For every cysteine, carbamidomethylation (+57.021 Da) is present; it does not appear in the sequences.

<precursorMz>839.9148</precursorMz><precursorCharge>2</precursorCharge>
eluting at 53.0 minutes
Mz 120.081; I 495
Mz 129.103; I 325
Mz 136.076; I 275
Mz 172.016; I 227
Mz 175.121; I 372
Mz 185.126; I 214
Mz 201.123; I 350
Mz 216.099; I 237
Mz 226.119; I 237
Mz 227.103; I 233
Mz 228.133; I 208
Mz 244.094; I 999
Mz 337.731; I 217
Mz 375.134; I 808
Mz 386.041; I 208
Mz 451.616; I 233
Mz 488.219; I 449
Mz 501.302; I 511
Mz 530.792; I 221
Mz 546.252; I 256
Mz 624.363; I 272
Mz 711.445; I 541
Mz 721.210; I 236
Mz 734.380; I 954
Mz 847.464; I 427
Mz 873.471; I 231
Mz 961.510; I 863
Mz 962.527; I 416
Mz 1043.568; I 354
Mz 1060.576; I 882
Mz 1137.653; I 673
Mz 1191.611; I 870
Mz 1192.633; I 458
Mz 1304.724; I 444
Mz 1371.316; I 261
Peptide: NEMLMVNIGSLSTGGR
Estimated probability: 0.99
Molecular formula: C68H119N21O24S2
Theoretical neutral mass: 1677.8178 Da
Precursor error: -1.7 ppm
Backbone bonds with an ion: 8 of 15
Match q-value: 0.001
Order not fixed by the main ion series: N1-E2, G9-G15
Peak labels: 175.121 is y1; 201.123 is int SL; 216.099 is a2; 228.133 is int NI; 244.094 is b2; 375.134 is b3; 488.219 is b4; 530.792 is y11^2; 734.380 is y8; 847.464 is y9; 961.510 is y10; 1060.576 is y11; 1191.611 is y12

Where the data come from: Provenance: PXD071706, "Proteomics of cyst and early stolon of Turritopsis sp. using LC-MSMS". Sample details: organism: Turritopsis sp; material: cyst; treatment: mechanical injury. The protease here was trypsin. Spectra were acquired by HCD fragmentation; the instrument was LTQ Orbitrap.